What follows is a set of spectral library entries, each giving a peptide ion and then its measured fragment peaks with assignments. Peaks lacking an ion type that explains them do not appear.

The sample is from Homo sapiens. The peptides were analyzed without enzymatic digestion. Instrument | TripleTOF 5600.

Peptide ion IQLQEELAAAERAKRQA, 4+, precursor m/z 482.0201
225.123 , 10 (b2-NH3); 242.149 , 30 (b2); 355.236 , 9 (b3); 371.193 , 6 (LQE internal); 573.349 , 5 (y5); 612.337 , 11 (b5)
724.351 , 5 (b6-NH3); 741.382 , 26 (b6); 929.520 , 16 (y8); 1000.567 , 42 (y9); 1071.603 , 74 (y10); 1184.696 , 37 (y11)
1295.713 , 6 (y12-H2O); 1313.738 , 8 (y12); 1442.755 , 8 (y13); 1683.923 , 17 (y15); 1811.988 , 4 (y16); 1925.071 , 100 (p)
Certainty: 0.99